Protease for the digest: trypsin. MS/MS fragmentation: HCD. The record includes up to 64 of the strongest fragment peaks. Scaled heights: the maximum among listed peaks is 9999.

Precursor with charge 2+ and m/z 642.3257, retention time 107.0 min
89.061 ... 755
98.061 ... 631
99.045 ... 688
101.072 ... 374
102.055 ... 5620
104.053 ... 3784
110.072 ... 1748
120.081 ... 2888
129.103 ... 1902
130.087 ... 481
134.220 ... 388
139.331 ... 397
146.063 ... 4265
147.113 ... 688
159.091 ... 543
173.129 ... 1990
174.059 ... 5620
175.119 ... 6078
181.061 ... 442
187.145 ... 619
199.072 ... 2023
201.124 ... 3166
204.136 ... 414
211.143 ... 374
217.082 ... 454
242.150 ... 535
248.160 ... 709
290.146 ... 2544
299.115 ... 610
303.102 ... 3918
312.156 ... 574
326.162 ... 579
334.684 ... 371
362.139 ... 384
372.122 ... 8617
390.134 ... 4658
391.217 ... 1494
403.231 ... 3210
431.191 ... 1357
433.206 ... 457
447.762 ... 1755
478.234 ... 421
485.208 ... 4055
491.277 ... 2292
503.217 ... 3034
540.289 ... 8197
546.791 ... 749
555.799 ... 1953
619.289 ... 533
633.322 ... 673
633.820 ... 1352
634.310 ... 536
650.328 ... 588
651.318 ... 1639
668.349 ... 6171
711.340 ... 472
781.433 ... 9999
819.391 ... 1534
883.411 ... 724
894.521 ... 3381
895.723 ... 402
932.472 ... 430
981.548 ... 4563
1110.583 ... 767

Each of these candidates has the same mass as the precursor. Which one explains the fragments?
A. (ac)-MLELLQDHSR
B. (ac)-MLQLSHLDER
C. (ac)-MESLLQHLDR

Answer: C
The number of matched b and y ions is 4 for A, 4 for B and 17 for C.

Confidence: very high, 99%
Ions assigned:
175.119,y_1 +R
290.146,y_2 +D
403.231,y_3 +L
540.289,y_4 +H
668.349,y_5 +Q
781.433,y_6 +L
391.217,y_6^2+
894.521,y_7 +L
447.762,y_7^2+
981.548,y_8 +S
491.277,y_8^2+
1110.583,y_9 +E
555.799,y_9^2+
174.059,b_1 +(ac)-M
303.102,b_2 +E
390.134,b_3 +S
503.217,b_4 +L
651.318,y_5-NH3
326.162,y_5-NH3^2+
546.791,y_9-H2O^2+
372.122,b_3-H2O
485.208,b_4-H2O
146.063,a_1
362.139,a_3
633.322,prec-H2O^2+
173.129,int(SL-CO)
199.072,int(ES-H2O)
201.124,int(SL)
217.082,int(ES)
242.150,int(LQ)
101.072,immonium Q
102.055,immonium E
104.053,immonium M
110.072,immonium H